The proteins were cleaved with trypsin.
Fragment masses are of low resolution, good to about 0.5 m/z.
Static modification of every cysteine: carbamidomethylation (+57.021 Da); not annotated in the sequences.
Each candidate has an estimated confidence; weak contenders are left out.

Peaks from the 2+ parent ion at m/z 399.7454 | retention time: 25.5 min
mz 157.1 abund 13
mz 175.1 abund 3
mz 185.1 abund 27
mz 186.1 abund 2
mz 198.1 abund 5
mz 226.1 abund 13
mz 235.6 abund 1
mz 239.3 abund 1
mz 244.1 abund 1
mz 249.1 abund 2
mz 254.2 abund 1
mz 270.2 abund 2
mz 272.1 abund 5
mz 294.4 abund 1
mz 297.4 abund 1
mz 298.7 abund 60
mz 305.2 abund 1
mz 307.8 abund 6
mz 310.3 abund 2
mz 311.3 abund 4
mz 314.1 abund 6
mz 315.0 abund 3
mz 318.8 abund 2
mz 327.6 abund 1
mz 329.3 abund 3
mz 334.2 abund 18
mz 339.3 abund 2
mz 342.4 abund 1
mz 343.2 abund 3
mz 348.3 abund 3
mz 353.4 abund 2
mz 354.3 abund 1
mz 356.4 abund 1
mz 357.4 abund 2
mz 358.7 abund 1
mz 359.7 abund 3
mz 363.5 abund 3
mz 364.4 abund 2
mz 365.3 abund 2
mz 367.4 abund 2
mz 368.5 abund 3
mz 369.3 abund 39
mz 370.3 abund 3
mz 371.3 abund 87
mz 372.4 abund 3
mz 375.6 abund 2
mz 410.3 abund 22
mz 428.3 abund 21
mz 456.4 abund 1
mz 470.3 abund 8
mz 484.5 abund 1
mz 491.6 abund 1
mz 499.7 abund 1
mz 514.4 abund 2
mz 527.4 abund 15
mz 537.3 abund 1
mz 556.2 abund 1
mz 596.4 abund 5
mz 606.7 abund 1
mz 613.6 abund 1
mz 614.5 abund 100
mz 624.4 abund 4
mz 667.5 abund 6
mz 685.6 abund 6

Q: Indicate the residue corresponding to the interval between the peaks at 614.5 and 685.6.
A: The gap is 71.1, which matches alanine (A), residue mass 71.0.

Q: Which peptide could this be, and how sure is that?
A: LASAIAPR
Confidence: 0.99

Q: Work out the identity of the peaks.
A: 157.1 [a2 or y1-H2O], 175.1 [y1], 185.1 [b2], 298.7 [y6-H2O^2], 307.8 [y6^2], 334.2 [y7-H2O^2], 428.3 [a5], 527.4 [y5 or b6], 614.5 [y6], 624.4 [b7], 667.5 [y7-H2O], 685.6 [y7]